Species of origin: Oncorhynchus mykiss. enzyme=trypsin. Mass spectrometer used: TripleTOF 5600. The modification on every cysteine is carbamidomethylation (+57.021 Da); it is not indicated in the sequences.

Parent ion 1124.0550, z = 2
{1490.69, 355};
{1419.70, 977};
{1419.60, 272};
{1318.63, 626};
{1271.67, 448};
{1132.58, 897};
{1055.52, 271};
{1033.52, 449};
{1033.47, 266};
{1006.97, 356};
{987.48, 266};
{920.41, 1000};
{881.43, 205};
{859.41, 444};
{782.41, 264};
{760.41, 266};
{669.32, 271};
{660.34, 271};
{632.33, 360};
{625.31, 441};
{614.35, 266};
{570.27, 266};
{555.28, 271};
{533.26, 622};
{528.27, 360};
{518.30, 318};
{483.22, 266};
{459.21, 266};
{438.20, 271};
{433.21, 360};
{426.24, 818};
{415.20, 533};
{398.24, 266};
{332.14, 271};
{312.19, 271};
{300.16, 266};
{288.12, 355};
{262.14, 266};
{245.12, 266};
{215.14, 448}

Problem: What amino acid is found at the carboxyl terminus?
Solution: That is lysine (K).

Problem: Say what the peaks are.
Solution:
y2 +DK	262.14
y5 +AEA	533.26
y6 +V	632.33
y8 +CQ	920.41
y10 +VI	1132.58
y12 +GE	1318.63
y13 +T	1419.70
y14 +A	1490.69
b4	433.21
b6 +IN	660.34
y2-NH3	245.12
b4-H2O	415.20
TGE internal	288.12
PTI internal	312.19

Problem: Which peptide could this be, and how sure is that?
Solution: SFPTINPATGEVICQVAEADK, probability 99%